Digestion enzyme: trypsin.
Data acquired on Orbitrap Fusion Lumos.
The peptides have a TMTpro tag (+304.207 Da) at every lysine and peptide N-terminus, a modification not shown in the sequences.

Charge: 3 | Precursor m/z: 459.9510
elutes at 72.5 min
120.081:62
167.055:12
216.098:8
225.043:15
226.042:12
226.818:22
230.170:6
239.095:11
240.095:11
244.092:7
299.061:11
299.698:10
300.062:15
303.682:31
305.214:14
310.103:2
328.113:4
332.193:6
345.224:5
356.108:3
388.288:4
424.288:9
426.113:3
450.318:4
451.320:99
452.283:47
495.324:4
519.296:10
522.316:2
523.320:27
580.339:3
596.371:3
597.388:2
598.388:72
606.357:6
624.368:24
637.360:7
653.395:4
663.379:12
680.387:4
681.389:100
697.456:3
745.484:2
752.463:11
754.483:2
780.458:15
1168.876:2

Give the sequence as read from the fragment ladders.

Neutral mass 1376.831 Da (precursor m/z 459.9510, 3+).

y series, read from the C-terminus, beginning at water plus a proton (19.018):
y1 451.320: +432.302 = K(+304.21)
y2 598.388: +147.068 = F
y3 697.456: +99.068 = V
y4 754.483: +57.027 = G
The gap from the last y ion to the whole peptide (MH+) is 623.36, which corresponds to tentatively R + Y, after taking off the terminal +304.21, order unknown

b fragments, read from the N-terminus, starting with one proton (1.007):
b1 452.283: +451.276 = F with the terminal +304.21
b2 523.320: +71.037 = A
b3 624.368: +101.048 = T
b4 681.389: +57.021 = G
b5 780.458: +99.069 = V
From the final b ion to the whole peptide (MH+ minus water): 579.37 = tentatively F + K(+304.21), order unknown

The peptide matched here is FATGVFK; its mass is calculated as 1376.831 Da.

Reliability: almost certain
Ion assignments:
m/z 120.081: immonium F
m/z 299.698: y2^2
m/z 305.214: whole tag
m/z 424.288: a1
m/z 451.320: y1
m/z 452.283: b1
m/z 495.324: a2
m/z 523.320: b2
m/z 596.371: a3
m/z 598.388: y2
m/z 606.357: b3-18
m/z 624.368: b3
m/z 653.395: a4
m/z 663.379: b4-18
m/z 681.389: b4
m/z 697.456: y3
m/z 752.463: a5
m/z 754.483: y4
m/z 780.458: b5